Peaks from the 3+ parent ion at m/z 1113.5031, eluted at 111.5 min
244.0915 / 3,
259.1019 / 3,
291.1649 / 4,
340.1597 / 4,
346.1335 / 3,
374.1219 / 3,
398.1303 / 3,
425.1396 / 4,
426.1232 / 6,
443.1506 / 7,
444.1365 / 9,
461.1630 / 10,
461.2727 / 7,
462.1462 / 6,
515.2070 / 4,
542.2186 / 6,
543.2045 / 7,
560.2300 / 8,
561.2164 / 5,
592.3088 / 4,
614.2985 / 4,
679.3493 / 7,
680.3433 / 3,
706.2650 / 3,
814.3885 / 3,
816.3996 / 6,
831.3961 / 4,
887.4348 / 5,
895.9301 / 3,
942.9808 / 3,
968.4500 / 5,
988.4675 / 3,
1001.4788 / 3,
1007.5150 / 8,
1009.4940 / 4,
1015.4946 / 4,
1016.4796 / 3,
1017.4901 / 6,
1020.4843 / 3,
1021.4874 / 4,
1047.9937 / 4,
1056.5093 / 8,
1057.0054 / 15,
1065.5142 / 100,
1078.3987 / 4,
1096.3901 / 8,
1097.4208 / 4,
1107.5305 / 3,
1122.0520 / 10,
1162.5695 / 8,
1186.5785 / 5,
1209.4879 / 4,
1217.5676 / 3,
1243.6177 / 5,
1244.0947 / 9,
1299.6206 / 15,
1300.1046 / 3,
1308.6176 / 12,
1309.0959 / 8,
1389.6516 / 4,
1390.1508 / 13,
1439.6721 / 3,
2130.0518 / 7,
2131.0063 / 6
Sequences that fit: {"SGNSDVYEN[Deamidated]EIPGGQYTNLHFQAHSMGLGSK": "98%"}
Modifications: deamidation on N9
Explained intensity: 73%
Bonds covered: 21 of 30
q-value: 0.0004
Observed mass: 3337.487 Da
Annotation: 259.1019 b3; 291.1649 y3; 340.1597 internal PGGQ; 346.1335 b4; 443.1506 b5-H2O; 444.1365 b5-NH3; 461.1630 b5; 461.2727 y5; 542.2186 b6-H2O; 543.2045 b6-NH3; 560.2300 b6; 592.3088 y6; 679.3493 y7; 706.2650 b7-NH3; 814.3885 y15²⁺; 816.3996 y8; 887.4348 y9; 895.9301 y16²⁺; 988.4675 y18²⁺; 1015.4946 y10; 1056.5093 y20-H2O²⁺; 1057.0054 y20-NH3²⁺; 1065.5142 y20²⁺; 1078.3987 b10-H2O; 1096.3901 b10; 1122.0520 y21²⁺; 1162.5695 y11; 1186.5785 y22²⁺; 1209.4879 b11; 1244.0947 y23²⁺; 1299.6206 y12; 1300.1046 y24-NH3²⁺; 1308.6176 y24²⁺; 1390.1508 y25²⁺; 1439.6721 y26²⁺; 2130.0518 y20

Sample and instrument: Species listed for the study: Homo sapiens and Mus musculus. Digestion of the proteins employed trypsin. Acquisition was done on Q Exactive.